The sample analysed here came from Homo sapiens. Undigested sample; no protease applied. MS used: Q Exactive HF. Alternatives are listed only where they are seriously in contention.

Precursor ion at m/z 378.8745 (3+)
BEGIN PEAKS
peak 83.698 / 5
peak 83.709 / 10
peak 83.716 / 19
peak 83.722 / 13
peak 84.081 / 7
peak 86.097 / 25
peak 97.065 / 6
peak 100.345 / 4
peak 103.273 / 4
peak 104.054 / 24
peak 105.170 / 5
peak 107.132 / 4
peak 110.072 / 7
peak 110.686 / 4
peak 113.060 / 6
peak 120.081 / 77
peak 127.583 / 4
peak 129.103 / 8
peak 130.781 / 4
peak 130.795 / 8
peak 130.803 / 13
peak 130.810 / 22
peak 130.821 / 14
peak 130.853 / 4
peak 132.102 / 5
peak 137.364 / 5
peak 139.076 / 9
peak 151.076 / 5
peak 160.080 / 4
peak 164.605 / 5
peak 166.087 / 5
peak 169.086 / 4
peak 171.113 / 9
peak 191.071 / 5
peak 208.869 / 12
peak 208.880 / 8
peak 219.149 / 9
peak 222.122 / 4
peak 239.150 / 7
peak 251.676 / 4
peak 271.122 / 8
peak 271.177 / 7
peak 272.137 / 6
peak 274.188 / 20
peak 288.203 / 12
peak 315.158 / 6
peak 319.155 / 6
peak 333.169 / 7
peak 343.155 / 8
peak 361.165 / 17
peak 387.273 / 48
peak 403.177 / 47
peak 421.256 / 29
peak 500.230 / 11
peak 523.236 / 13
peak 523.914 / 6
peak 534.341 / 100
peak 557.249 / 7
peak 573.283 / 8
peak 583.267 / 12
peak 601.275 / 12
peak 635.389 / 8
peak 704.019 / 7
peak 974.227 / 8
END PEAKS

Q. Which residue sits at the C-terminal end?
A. The residue is leucine or isoleucine (L/I).

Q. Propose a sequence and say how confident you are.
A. MRDPTFVRL
How sure: 99%

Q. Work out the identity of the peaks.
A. 132.102 -> y1, 288.203 -> y2, 387.273 -> y3, 534.341 -> y4, 635.389 -> y5, 403.177 -> b3, 500.230 -> b4, 601.275 -> b5, 271.177 -> y2-NH3, 271.122 -> b2-NH3, 583.267 -> b5-H2O, 573.283 -> a5, 272.137 -> RD internal, 86.097 -> immonium L/I, 104.054 -> immonium M, 120.081 -> immonium F

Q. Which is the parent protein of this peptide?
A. Probable ATP-dependent RNA helicase DDX20 (DDX20, Q9UHI6), residues 258 to 266.

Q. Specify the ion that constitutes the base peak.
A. The peak at m/z 534.341 is assigned to y4, which represents the last 4 residues (FVRL), charge 1+.

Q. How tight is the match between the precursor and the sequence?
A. Referenced to the computed m/z of 378.8745, the error is +0.1 ppm.

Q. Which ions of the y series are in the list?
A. y1, y2, y3, y4 and y5.